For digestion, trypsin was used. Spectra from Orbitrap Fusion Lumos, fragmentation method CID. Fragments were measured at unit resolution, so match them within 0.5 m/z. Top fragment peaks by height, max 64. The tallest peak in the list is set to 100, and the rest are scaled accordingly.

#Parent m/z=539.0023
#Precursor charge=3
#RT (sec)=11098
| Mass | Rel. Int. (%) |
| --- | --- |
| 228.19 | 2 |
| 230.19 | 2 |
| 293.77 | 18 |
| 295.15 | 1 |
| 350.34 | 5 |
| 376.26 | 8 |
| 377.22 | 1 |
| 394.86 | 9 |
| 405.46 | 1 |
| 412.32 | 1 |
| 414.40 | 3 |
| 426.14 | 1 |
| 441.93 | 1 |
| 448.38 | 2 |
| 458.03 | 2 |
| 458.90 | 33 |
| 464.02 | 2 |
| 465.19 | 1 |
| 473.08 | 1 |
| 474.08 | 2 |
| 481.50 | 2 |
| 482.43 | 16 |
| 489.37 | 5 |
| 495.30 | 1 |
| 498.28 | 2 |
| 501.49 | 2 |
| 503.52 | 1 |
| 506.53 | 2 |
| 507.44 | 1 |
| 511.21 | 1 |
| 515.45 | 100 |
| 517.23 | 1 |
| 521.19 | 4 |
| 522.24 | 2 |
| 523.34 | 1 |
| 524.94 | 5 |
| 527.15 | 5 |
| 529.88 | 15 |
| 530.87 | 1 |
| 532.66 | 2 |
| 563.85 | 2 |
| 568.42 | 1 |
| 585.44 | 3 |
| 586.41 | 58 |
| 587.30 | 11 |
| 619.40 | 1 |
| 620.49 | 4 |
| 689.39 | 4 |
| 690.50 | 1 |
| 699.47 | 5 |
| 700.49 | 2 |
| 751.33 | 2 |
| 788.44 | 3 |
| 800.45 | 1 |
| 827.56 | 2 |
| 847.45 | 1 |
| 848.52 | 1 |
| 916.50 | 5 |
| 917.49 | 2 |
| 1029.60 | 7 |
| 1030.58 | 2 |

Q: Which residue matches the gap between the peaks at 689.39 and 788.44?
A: Gap 99.05: valine (V), residue mass 99.07.

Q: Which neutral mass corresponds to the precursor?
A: Using (m/z − 1.00728) × 3, the mass is 1613.985 Da.

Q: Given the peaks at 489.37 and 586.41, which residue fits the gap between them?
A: Gap: 97.04 | Match: proline (P) | Residue mass: 97.05

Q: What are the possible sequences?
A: [TMT6plex]-SFPQVQLPLK[TMT6plex]
Confidence: near certain, 99%
Not ruled out: -

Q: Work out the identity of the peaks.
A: 293.77 y3++; 350.34 y4++; 376.26 y1; 377.22 y1 M+1; 394.86 b5++; 414.40 y5++; 458.90 b6++; 464.02 y6++; 489.37 y2; 515.45 b7++; 563.85 b8++; 586.41 y3; 587.30 y3 M+1; 620.49 b9++; 689.39 b4; 690.50 b4 M+1; 699.47 y4; 700.49 y4 M+1; 788.44 b5; 827.56 y5; 916.50 b6; 917.49 b6 M+1; 1029.60 b7; 1030.58 b7 M+1

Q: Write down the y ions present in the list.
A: y1, y2, y3, y4, y5 and y6.

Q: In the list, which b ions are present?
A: b4, b5, b6, b7, b8 and b9.

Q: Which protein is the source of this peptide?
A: Alanine aminotransferase 1 (Gpt, P25409), residues 414 to 423; it is shared, with other genes numbering 1.